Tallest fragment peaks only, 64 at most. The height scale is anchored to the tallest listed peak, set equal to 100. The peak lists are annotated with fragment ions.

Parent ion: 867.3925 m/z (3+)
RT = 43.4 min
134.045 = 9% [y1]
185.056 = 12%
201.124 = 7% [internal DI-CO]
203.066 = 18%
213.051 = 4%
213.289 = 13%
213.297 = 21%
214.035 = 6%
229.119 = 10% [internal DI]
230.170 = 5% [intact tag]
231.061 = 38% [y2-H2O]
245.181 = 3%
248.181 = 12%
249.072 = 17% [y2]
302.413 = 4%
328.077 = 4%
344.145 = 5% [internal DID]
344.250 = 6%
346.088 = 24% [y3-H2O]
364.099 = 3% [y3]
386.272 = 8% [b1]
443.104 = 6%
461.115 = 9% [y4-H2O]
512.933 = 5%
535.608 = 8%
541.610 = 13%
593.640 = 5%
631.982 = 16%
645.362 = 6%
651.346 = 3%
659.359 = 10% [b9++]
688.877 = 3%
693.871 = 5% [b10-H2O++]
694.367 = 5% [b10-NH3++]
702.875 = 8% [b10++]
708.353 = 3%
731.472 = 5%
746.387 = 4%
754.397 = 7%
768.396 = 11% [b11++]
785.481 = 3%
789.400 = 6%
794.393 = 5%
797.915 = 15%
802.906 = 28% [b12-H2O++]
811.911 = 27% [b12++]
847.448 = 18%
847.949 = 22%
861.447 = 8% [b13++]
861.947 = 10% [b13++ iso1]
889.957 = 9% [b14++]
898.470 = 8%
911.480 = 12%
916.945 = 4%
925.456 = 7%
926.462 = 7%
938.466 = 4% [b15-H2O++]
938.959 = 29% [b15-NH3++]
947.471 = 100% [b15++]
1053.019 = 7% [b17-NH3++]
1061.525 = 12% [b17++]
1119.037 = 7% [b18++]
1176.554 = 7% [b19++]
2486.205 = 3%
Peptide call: [TMT6plex]-RTPSRPTYESMSVGDIDDDDD (confidence 99%)
Modified residues: a TMT 6/10/11-plex tag on the N-terminus
Formula: C103[13C]4H167N28[15N]O44S
Monoisotopic mass: 2599.1547 Da
Precursor mass error: +0.4 ppm
Residues whose order the peaks leave open: T2-E9, I16-D17

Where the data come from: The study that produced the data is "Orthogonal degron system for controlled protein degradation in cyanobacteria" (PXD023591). The specimen is from Synechococcus elongatus PCC 7942 = FACHB-805. The study installs and optimizes an orthogonal degron system for inducible, controlled protein degradation in the cyanobacterium Synechococcus elongatus PCC 7942. Proteome-wide effects were assessed by TMT-labelled quantitative proteomics comparing uninduced cultures with cultures induced for 2 h and 4 h, three replicates each, all multiplexed in one run. Sample details: strain: PCC 7942; method: TMT labelling, nanoLC-MS/MS Q Exactive HF-X, HCD DDA; mixed conditions: uninduced, 2 h induced, 4 h induced degron system (3 replicates each). Proteins were cut into peptides with trypsin.